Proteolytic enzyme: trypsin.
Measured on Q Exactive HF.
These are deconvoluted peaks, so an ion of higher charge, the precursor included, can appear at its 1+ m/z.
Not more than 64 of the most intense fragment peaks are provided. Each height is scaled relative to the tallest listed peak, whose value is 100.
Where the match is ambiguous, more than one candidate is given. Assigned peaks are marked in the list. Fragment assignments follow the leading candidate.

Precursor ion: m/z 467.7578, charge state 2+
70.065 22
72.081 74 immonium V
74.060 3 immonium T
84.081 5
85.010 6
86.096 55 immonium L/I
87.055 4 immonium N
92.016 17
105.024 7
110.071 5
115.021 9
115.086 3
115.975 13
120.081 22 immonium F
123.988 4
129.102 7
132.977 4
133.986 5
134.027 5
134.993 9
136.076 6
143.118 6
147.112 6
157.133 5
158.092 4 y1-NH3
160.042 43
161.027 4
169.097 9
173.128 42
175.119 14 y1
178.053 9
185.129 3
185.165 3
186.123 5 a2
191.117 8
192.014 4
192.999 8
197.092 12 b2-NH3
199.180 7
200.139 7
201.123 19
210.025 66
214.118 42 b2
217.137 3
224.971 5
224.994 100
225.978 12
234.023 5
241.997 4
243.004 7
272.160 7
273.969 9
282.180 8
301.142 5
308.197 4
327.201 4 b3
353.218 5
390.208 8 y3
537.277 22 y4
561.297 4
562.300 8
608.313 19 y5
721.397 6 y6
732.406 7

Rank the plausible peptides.
VNLAFTNR
Confidence: 0.99
Could also be: n/a

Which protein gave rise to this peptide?
Tektin-3 (Tekt3, Q6X6Z7), residues 343 to 350.

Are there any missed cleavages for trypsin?
Zero missed sites.

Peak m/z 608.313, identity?
The identity of the m/z 608.313 peak is y5: the last 5 residues (AFTNR), charge 1+.